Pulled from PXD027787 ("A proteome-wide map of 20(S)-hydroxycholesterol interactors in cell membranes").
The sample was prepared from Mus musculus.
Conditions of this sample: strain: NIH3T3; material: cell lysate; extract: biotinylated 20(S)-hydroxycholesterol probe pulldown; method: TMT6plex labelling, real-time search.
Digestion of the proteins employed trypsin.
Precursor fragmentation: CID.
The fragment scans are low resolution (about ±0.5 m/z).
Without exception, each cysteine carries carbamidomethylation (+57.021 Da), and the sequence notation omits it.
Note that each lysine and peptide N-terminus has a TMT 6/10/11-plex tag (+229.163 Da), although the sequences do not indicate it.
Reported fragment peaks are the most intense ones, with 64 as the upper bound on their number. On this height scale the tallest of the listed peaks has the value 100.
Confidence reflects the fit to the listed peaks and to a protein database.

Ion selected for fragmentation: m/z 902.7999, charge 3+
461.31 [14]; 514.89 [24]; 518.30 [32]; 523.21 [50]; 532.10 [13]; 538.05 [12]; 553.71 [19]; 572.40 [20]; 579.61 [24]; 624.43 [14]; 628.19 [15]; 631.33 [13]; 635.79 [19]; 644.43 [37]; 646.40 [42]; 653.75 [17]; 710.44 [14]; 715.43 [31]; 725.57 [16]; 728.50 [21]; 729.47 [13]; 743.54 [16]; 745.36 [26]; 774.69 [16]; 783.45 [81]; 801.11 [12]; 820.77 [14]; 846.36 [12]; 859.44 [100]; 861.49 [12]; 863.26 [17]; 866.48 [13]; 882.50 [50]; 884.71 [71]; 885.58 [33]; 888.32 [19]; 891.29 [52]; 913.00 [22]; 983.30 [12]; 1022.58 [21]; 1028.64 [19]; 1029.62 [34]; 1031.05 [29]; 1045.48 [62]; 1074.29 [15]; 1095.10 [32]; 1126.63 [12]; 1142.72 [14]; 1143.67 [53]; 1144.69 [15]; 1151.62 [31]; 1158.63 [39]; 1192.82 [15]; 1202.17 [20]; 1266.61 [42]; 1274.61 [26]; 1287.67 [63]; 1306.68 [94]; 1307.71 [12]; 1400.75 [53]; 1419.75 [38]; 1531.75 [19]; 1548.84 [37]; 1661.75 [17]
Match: SGSVANNWIEIYNFVHQLTER (secure, 99%)
Modified residues: only the fixed ones | Calculated monoisotopic mass: 2705.3765 Da | Precursor error: +0.5 ppm | Intensity explained: 65% | Bonds covered: 18 of 20 | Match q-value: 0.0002 | Species: Mus musculus | Measured neutral mass: 2705.378 Da
Fragment matches:
* 461.31 = b_3
* 518.30 = y_4
* 572.40 = y_9++
* 631.33 = b_5
* 644.43 = b_10++
* 646.40 = y_5
* 653.75 = y_10++
* 710.44 = y_11++
* 745.36 = b_6
* 783.45 = y_6
* 859.44 = b_7
* 882.50 = y_7
* 913.00 = b_14++
* 1029.62 = y_8
* 1031.05 = b_16++
* 1045.48 = b_8
* 1074.29 = y_17++
* 1095.10 = b_17++
* 1126.63 = y_9-NH3
* 1142.72 = b_18-H2O++
* 1143.67 = y_9
* 1144.69 = y_9 iso1
* 1151.62 = b_18++
* 1158.63 = b_9
* 1202.17 = b_19++
* 1266.61 = b_20++
* 1287.67 = b_10
* 1306.68 = y_10
* 1307.71 = y_10 iso1
* 1400.75 = b_11
* 1419.75 = y_11
* 1531.75 = y_12-NH3
* 1548.84 = y_12
* 1661.75 = y_13